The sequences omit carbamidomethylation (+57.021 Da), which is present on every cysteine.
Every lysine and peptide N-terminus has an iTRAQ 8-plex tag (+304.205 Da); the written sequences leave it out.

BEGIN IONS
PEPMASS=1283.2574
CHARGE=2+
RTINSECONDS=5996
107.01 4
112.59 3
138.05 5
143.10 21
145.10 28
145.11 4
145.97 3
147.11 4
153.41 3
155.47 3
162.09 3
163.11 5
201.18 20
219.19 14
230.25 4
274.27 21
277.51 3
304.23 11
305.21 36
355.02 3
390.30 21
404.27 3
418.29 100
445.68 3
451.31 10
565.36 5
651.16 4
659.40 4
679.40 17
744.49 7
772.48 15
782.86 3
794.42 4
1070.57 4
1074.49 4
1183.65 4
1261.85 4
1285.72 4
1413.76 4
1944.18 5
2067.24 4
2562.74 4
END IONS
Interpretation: LPSGLPVSLLTLYLDNNK - confident
Mods: only the fixed ones
Formula: C104[13C]14H197N27[15N]2O33
Mass error: -1.4 ppm
Intensity explained: 53%
Bonds covered: 9 of 17
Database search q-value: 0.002
From protein: Lumican (LUM, P51884)
Protein positions: 199-216
Species: Homo sapiens
Observed mass: 2564.500 Da
Peak labels: tag ion at 305.21, a1 at 390.30, b1 at 418.29, y1 at 451.31, y2 at 565.36, b4 at 659.40, y3 at 679.40, a5 at 744.49, b5 at 772.48, y4 at 794.42, y6 at 1070.57, y7 at 1183.65

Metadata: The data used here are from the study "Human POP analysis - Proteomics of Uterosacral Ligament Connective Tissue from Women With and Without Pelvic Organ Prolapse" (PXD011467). The sample derives from Homo sapiens. Sample conditions: material: uterosacral ligament connective tissue. The peptides result from digestion with trypsin. For these measurements the instrument was Q Exactive.